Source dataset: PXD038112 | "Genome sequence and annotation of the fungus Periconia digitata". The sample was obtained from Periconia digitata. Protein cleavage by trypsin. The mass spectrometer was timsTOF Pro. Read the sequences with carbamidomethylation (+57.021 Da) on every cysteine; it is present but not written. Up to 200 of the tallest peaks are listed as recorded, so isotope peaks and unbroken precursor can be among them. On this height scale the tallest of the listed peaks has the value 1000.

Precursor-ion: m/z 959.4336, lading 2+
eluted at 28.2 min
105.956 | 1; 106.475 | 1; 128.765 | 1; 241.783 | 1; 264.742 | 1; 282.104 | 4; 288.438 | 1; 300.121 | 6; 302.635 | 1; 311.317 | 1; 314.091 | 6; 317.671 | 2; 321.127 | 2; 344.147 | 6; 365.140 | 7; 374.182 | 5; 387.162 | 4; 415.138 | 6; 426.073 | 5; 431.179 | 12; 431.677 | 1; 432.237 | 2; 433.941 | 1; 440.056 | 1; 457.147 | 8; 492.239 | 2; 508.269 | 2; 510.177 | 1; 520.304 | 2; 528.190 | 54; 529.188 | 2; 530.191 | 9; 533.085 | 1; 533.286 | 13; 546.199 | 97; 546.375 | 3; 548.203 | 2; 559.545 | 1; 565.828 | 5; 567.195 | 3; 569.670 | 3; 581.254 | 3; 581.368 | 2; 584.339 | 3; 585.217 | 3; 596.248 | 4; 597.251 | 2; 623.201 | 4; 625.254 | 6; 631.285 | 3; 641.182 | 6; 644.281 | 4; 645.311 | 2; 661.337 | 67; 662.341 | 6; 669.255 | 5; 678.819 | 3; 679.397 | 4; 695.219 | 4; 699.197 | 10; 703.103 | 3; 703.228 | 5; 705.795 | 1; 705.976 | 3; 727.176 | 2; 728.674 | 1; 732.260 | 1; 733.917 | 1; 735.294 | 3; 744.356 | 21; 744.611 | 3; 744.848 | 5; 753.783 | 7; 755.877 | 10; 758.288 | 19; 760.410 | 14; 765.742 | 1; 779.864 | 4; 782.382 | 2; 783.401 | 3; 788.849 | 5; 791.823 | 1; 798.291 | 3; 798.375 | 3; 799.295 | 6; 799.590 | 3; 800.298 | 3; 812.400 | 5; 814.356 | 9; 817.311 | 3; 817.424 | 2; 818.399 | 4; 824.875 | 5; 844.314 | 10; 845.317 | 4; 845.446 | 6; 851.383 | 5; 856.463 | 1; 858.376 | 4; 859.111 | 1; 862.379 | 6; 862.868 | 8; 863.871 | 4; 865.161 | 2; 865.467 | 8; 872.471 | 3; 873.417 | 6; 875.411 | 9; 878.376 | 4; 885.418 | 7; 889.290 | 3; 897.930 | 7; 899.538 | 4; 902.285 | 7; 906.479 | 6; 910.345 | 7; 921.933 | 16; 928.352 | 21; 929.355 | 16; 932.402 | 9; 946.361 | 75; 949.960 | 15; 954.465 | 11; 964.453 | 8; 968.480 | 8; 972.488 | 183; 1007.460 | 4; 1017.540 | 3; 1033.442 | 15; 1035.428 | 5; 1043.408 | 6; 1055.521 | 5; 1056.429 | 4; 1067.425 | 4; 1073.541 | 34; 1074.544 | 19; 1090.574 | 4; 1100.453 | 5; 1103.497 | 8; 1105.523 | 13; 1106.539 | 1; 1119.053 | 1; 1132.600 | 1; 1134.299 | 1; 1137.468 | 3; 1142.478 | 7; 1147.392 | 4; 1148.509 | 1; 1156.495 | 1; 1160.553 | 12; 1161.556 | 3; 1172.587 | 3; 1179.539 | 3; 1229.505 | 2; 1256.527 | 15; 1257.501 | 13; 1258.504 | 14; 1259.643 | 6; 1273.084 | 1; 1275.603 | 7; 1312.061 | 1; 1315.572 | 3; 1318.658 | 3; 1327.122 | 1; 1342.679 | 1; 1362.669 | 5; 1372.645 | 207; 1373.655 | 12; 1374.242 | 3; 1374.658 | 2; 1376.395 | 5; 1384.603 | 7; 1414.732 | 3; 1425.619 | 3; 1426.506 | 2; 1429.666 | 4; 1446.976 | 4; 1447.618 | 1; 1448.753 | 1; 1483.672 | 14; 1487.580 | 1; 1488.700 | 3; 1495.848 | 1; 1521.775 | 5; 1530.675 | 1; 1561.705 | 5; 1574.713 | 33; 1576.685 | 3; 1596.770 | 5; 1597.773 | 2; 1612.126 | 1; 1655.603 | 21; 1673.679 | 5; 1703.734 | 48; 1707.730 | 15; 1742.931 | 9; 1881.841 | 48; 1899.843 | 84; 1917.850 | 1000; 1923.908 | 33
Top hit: DVESDPDSTPDVQTWAR
Match confidence: probable
Chemical formula: C80H120N22O33
Theoretical neutral mass: 1916.8388 Da
Intensity explained: 71%
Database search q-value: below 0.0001
Protein match: 3-hydroxyisobutyryl-CoA hydrolase (PDIGIT_LOCUS14501, A0A9W4USK4)
Annotation: 432.237 [y3], 533.286 [y4], 661.337 [y5], 760.410 [y6], 972.488 [y8], 1073.541 [y9], 1160.553 [y10], 1275.603 [y11], 1372.645 [y12], 744.356 [y13++], 1574.713 [y14], 1703.734 [y15], 344.147 [b3], 431.179 [b4], 546.199 [b5], 758.288 [b7], 946.361 [b9], 1043.408 [b10], 1257.501 [b12], 954.465 [y8-H2O], 1055.521 [y9-H2O], 528.190 [b5-H2O], 625.254 [b6-H2O], 928.352 [b9-H2O], 1917.850 [p], 300.121 [internal SDP], 662.341 [y5 M+1], 929.355 [b9-H2O M+1], 1074.544 [y9 M+1], 1161.556 [y10 M+1], 1258.504 [b12 M+1], 1373.655 [y12 M+1], 1374.658 [y12 M+2]